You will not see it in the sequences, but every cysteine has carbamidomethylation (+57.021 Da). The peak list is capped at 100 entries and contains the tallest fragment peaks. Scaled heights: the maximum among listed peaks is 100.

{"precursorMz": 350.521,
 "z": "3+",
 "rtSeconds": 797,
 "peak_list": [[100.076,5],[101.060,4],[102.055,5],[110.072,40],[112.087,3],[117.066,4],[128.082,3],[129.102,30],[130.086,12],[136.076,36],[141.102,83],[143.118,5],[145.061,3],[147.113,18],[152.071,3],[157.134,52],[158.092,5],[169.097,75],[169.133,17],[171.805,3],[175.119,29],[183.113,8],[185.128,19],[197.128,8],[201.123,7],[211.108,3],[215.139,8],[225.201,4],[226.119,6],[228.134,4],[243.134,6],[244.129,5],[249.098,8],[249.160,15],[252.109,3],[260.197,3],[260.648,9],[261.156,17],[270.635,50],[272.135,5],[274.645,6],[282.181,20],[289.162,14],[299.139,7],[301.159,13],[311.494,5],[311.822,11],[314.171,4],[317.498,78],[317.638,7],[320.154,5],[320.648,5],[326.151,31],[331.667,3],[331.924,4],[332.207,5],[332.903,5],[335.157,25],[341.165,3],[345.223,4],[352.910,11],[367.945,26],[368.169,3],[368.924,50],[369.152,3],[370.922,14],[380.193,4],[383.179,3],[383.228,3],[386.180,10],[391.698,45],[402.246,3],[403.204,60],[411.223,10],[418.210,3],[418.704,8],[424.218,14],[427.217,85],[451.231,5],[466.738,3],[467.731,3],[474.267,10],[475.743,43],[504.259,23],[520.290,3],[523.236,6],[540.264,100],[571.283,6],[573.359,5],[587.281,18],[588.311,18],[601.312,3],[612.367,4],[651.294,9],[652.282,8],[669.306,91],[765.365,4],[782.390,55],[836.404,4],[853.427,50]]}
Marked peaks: 175.119 = y1 +R | 289.162 = y2 +N | 403.204 = y3 +N | 540.264 = y4 +H | 270.635 = y4^2 | 669.306 = y5 +E | 335.157 = y5^2 | 782.390 = y6 +L | 391.698 = y6^2 | 853.427 = y7 +A | 427.217 = y7^2 | 475.743 = y8^2 +P | 317.498 = y8^3 | 197.128 = b2 +VP | 158.092 = y1-17 | 272.135 = y2-17 | 386.180 = y3-17 | 523.236 = y4-17 | 651.294 = y5-18 | 652.282 = y5-17 | 326.151 = y5-18^2 | 765.365 = y6-17 | 836.404 = y7-17 | 418.210 = y7-18^2 | 418.704 = y7-17^2 | 466.738 = y8-18^2 | 169.133 = a2 | 141.102 = int(PA-28) | 157.134 = int(AL-28) | 169.097 = int(PA) | 185.128 = int(AL) | 215.139 = int(LE-28) | 243.134 = int(LE) | 252.109 = int(HN) | 282.181 = int(PAL) | 314.171 = int(ALE) | 380.193 = int(LEH) | 411.223 = int(PALE) | 451.231 = int(ALEH) | 102.055 = imm E | 110.072 = imm H | 112.087 = imm R-17
Rank 1: VPALEHNNR
How sure: 99%
Also possible: none
Mods: none; Elemental formula: C44H72N16O14; Calculated mass: 1048.5414 Da; Explained intensity: 69%; Order taken from the database: none

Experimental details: Recorded for this sample: organism: Arabidopsis thaliana; strain: Col-0; material: purified chloroplasts from rosette leaves; time: about 9 weeks after sowing; medium: potting mix, short day (10 h light); extract: PreOmics iST lysis, S-trap tryptic digest. The digestion used trypsin. Setup: Q Exactive HF, HCD.